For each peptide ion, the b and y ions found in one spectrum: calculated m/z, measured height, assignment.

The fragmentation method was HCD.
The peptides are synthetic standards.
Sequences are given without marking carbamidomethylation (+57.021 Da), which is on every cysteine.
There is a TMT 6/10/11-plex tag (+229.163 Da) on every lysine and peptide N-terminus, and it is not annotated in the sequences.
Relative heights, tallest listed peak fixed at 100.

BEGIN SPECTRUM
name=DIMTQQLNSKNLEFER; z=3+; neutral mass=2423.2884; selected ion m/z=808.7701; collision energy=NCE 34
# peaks
[175.119, 11](y1+) [304.162, 1](y2+) [345.197, 10](b1+) [451.230, 5](y3+) [458.281, 5](b2+)
[580.273, 1](y4+) [589.322, 6](b3+) [626.348, 2](y8++) [683.370, 2](y9++) [690.369, 3](b4+)
[693.357, 1](y5+) [739.912, 1](y10++) [803.941, 1](y11++) [807.400, 2](y6+) [809.455, 100](b10++)
[818.428, 3](b5+) [866.477, 2](b11++) [867.970, 1](y12++) [918.494, 2](y13++) [946.487, 2](b6+)
[984.015, 2](y14++) [987.540, 3](b13++) [1040.557, 2](y15++) [1125.596, 3](b15++)
END SPECTRUM

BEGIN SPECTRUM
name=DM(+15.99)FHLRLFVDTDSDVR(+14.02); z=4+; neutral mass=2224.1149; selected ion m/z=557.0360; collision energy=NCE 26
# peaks
[189.135, 9](y1+) [245.635, 11](y4++) [288.203, 100](y2+) [303.148, 5](y5++) [353.672, 12](y6++)
[388.684, 6](b4++) [403.230, 17](y3+) [411.185, 5](y7++) [435.904, 17](b8+++) [468.927, 19](b9+++)
[490.262, 50](y4+) [507.269, 88](b10+++) [540.952, 27](b11+++) [579.294, 54](b12+++) [605.289, 51](y5+)
[608.305, 5](b13+++) [627.649, 7](y15+++) [646.647, 64](b14+++) [653.352, 31](b8++) [702.887, 21](b9++)
[706.337, 31](y6+) [725.388, 10](y12++) [760.400, 58](b10++) [810.924, 10](b11++) [821.364, 20](y7+)
[868.437, 17](b12++)
END SPECTRUM

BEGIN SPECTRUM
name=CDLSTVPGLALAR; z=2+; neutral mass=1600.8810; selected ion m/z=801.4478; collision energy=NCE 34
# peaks
[175.119, 75](y1+) [246.156, 7](y2+) [430.277, 8](y4+) [505.228, 46](b2+) [618.312, 39](b3+)
[697.436, 78](y7+) [705.344, 26](b4+) [796.504, 15](y8+) [806.392, 59](b5+) [897.552, 28](y9+)
[905.460, 100](b6+) [984.584, 46](y10+) [1059.534, 15](b8+) [1097.668, 27](y11+) [1172.618, 11](b9+)
[1212.695, 24](y12+) [1243.655, 16](b10+) [1356.740, 9](b11+) [1427.777, 14](b12+)
END SPECTRUM

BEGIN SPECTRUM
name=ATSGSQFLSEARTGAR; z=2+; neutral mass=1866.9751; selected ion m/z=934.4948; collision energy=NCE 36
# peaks
[175.119, 100](y1+) [301.207, 83](b1+) [402.255, 52](b2+) [404.225, 22](y4+) [489.287, 30](b3+)
[546.308, 22](b4+) [631.363, 65](y6+) [633.341, 13](b5+) [690.355, 30](y13++) [732.886, 17](b12++)
[761.399, 52](b6+) [847.438, 83](y8+) [908.468, 78](b7+) [1021.552, 48](b8+) [1107.591, 30](y10+)
[1108.584, 30](b9+) [1237.626, 65](b10+) [1379.703, 22](y13+) [1693.871, 39](b15+)
END SPECTRUM

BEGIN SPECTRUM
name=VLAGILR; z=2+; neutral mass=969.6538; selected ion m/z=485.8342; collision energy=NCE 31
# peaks
[175.119, 97](y1+) [288.203, 5](y2+) [329.239, 33](b1+) [401.287, 2](y3+) [442.323, 15](b2+)
[458.309, 8](y4+) [513.360, 14](b3+) [529.346, 17](y5+) [570.381, 65](b4+) [642.430, 50](y6+)
[683.465, 100](b5+) [796.549, 40](b6+)
END SPECTRUM

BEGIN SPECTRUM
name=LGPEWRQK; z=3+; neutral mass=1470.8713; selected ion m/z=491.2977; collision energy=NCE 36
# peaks
[330.721, 2](y3++) [343.254, 13](b1+) [376.276, 19](y1+) [400.276, 22](b2+) [423.761, 100](y4++)
[484.779, 10](b6++) [497.328, 2](b3+) [504.334, 25](y2+) [536.809, 4](y6++) [548.809, 2](b7++)
[565.319, 19](y7++) [626.371, 58](b4+) [812.450, 4](b5+) [1129.632, 1](y7+)
END SPECTRUM